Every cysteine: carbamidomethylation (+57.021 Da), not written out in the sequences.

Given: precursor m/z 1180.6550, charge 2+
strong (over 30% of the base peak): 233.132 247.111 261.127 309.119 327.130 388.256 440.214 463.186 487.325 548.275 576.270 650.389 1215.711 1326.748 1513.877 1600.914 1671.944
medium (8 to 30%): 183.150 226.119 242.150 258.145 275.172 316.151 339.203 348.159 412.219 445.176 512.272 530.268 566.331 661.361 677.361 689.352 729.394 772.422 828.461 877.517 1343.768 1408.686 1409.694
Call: M[Oxidation]ISDLIASGIQPLQNLYVIQK - strong
Chemical formula: C106H178N26O32S
Mass error: +5.6 ppm
Share of listed intensity explained: 74%
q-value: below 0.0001
Source protein: Maleylacetoacetate isomerase (gstz1, A0A8P4G375)
Precursor neutral mass: 2359.295 Da
Order taken from the database: M1-I2, G9-I10, P12-Q14, N15-L16, Q20-K21
Identified fragments:
| m/z | ion |
|---|---|
| 275.172 | y2 |
| 388.256 | y3 |
| 487.325 | y4 |
| 650.389 | y5 |
| 877.517 | y7 |
| 1215.711 | y10 |
| 1343.768 | y11 |
| 1513.877 | y13 |
| 1600.914 | y14 |
| 1671.944 | y15 |
| 261.127 | b2 |
| 348.159 | b3 |
| 463.186 | b4 |
| 576.270 | b5 |
| 689.352 | b6 |
| 258.145 | y2-NH3 |
| 1326.748 | y11-NH3 |
| 445.176 | b4-H2O |
| 512.272 | b5-CH4SO |
| 233.132 | a2 |
| 548.275 | a5 |
| 661.361 | a6 |
| 226.119 | int(QP) |
| 242.150 | int(IQ) |
| 316.151 | int(ISD) |
| 339.203 | int(IQP) |
| 566.331 | int(PLQNL) |
| 729.394 | int(PLQNLY) |

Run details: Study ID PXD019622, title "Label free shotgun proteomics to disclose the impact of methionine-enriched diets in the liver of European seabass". Material from Dicentrarchus labrax was analysed. European seabass juveniles were fed plant-based diets with four dietary methionine levels (0.77%, 1%, 1.36% and 1.66% w/w; 1% is the reference diet) for 85 days in triplicate tanks. Liver proteomes of three fish per tank (nine per diet) were compared by label-free shotgun proteomics to assess the hepatic response to methionine supplementation. The sample: material: liver; time: 85 days of feeding. The proteins underwent trypsin digestion. Spectrometer: Q Exactive.